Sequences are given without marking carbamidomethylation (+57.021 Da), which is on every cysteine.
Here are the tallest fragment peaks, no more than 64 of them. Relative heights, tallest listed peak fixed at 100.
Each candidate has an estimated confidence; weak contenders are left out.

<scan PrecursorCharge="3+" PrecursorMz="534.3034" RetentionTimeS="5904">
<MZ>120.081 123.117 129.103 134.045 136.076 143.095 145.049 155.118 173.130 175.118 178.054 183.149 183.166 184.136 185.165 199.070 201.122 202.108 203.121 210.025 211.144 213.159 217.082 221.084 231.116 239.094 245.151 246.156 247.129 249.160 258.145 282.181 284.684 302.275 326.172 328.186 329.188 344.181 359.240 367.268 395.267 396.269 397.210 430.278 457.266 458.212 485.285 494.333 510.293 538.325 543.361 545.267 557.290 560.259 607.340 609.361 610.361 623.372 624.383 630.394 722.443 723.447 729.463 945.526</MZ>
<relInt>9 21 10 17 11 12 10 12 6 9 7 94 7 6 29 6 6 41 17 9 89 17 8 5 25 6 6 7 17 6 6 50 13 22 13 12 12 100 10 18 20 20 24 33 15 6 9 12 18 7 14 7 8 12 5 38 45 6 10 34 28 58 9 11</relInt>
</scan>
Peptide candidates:
#1 SGLAEVVSEVSLALAR 0.90
Elemental formula: C69H121N19O24
Precursor error: +3.2 ppm
Backbone bonds with an ion: 9 of 15
Source protein: Uncharacterized protein (Esi_0012_0182, D8LDM2)
Position in protein: 248-263
Order not fixed by the main ion series: S1-L3, A4-V6, V7-E9
Peak labels:
| m/z | ion |
|---|---|
| 175.118 | y1 |
| 246.156 | y2 |
| 359.240 | y3 |
| 430.278 | y4 |
| 543.361 | y5 |
| 630.394 | y6 |
| 729.463 | y7 |
| 258.145 | b3 |
| 557.290 | b6 |

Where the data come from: The origin of the sample is Ectocarpus siliculosus. Recorded for this sample: strain: Ec32; material: histones from isolated nuclei; extract: acid-extracted histones, SDS-PAGE gel band, protease digest. Digestion of the proteins employed trypsin. The instrument in this experiment was Q Exactive HF-X; ions were fragmented by HCD.